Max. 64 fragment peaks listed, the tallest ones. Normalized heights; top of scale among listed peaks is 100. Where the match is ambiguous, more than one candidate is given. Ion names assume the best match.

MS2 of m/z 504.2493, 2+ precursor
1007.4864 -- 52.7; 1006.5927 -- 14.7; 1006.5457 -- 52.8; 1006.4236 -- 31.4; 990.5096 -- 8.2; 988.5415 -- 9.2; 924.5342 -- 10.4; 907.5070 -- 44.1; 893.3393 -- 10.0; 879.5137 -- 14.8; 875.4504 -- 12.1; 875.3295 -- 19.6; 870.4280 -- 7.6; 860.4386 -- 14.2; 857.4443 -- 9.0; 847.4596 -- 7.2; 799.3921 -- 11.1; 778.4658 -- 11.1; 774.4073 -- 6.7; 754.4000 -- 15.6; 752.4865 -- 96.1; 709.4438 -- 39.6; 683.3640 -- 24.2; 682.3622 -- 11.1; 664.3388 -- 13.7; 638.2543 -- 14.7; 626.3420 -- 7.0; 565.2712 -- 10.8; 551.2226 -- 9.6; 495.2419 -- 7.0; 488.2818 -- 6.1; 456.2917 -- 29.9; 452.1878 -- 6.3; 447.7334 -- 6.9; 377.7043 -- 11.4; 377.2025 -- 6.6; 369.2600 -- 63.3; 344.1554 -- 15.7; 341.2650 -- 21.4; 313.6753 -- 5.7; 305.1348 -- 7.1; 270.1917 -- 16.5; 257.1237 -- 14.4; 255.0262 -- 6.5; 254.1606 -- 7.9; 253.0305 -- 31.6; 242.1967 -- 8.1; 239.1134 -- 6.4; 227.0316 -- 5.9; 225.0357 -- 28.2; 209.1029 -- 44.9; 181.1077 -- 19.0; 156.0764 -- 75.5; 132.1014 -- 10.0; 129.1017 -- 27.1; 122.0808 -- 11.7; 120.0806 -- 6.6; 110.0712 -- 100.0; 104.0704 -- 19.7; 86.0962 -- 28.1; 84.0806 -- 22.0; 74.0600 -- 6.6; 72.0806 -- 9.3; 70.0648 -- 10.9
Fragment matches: 156.08 = y_1, 257.12 = y_2, 344.16 = y_3, 799.39 = y_7, 870.43 = y_8, 209.10 = b_2, 452.19 = b_4, 565.27 = b_5, 664.34 = b_6, 239.11 = y_2-18, 305.13 = b_3-18, 181.11 = a_2, 495.24 = precursor-18^2, 1007.49 = precursor, 72.08 = Imm-V, 74.06 = Imm-T, 86.10 = Imm-L/I, 110.07 = Imm-H
Best hit: HANELVSTH, 99%
Formula: C42H66N14O15
Theoretical neutral mass: 1006.4832 Da
Intensity explained: 34%
Cleavages seen: 7 of 8
Precursor neutral mass: 1006.484 Da
Order not fixed by the main ion series: N3-E4

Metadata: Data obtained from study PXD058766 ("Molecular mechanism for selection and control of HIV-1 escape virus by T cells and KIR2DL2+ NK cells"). The study's record names Homo sapiens and Human immunodeficiency virus 1. Conditions of this sample: strain: CD4.221-C*12:02; material: B lymphoblastoid cells; treatment: HIV-1 NL4-3 infection; genotype: virus wild type; time: 3 days post infection; extract: HLA class I peptides (W6/32 immunoprecipitation); fraction: even fraction pool. Peptides analyzed as is, no protease digest. For these measurements the instrument was Q Exactive HF.